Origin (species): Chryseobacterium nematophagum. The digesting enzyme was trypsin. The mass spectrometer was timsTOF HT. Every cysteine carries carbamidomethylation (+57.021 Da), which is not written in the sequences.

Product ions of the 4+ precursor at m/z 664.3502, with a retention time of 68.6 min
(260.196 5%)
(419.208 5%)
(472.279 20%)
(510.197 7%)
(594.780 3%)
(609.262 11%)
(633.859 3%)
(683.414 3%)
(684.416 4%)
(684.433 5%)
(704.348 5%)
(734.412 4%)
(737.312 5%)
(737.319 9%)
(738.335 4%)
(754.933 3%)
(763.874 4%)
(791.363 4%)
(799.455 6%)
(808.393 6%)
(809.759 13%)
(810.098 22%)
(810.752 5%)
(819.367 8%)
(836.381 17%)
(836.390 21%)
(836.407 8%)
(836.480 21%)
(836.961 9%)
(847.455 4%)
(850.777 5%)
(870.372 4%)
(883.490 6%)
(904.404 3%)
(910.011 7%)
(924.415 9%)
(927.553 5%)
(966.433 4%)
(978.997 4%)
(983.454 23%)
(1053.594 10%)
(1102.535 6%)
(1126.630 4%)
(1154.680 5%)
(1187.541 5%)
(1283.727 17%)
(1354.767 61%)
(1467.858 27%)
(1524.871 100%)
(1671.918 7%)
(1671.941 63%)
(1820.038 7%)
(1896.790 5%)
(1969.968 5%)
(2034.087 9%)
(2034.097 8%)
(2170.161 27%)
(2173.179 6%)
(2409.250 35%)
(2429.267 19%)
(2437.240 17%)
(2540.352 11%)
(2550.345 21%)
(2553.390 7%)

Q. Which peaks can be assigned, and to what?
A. 260.196 is y2, 472.279 is y4, 510.197 is internal EQHD, 633.859 is y11-NH3++, 684.433 is y6, 737.319 is b6, 799.455 is y7, 808.393 is a7, 809.759 is y21+++, 810.098 is y21+++ 13C, 819.367 is b7-NH3, 836.390 is b7, 836.480 is y15++, 847.455 is y22+++, 910.011 is y16++, 927.553 is y8, 966.433 is b8-NH3, 983.454 is b8, 1154.680 is y10, 1187.541 is b10, 1283.727 is y11, 1354.767 is y12, 1467.858 is y13, 1524.871 is y14, 1671.941 is y15, 2170.161 is y19, 2409.250 is y21-H2O, 2540.352 is y22

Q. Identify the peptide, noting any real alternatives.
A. NIEQHDVFFGIAENLKDLVPDIK
Certainty: high, 99%
Other contenders: none in contention

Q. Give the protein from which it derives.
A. DUF1543 domain-containing protein (D1631_08135, A0A3M7TJY5), residues 16 to 38; number of other genes with the same peptide: 1.

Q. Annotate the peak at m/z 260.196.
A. What appears at m/z 260.196 is y2, namely the last 2 residues (IK), charge 1+.

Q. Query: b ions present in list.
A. b6, b7, b8 and b10.

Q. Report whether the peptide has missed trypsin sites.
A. 1, on the C-terminal side of K16.